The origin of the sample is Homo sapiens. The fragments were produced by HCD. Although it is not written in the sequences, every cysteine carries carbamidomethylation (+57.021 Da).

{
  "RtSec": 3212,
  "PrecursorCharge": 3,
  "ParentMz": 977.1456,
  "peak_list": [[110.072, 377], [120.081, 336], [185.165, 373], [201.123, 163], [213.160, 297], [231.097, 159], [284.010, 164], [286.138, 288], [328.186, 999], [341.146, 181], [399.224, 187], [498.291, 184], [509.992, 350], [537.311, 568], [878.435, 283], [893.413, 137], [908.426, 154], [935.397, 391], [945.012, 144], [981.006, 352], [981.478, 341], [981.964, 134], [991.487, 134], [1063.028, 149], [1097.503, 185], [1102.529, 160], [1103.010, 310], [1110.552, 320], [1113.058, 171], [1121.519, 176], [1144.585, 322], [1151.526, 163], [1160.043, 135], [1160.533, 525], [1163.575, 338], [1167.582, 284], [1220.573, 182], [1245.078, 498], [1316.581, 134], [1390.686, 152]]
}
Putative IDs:
- LVDIGLDLEEQNAEGLTALHSAAGGSHPD [0.90]
Modified residues: none | Elemental formula: C124H197N35O47 | Precursor mass error: +1.7 ppm | Protein match: Ankyrin repeat and death domain-containing protein 1A (ANKDD1A, Q495B1) | Residues: 211-239 | Organism: Homo sapiens | Measured neutral mass: 2928.415 Da | Stretches of unproven order: L1-V2, L8-E14, G15-L16, T17-L19, H20-H27, P28-D29
Identified fragments: 110.072 is immonium H | 185.165 is a2 | 213.160 is b2 | 231.097 is y2 | 286.138 is internal DIG | 328.186 is b3 | 399.224 is internal DIGL | 498.291 is b5 | 908.426 is y19-NH3++ | 935.397 is y10 | 1102.529 is y22++ | 1151.526 is y23-NH3++ | 1160.043 is y23++ | 1220.573 is y13 | 1245.078 is y25++ | 1390.686 is y15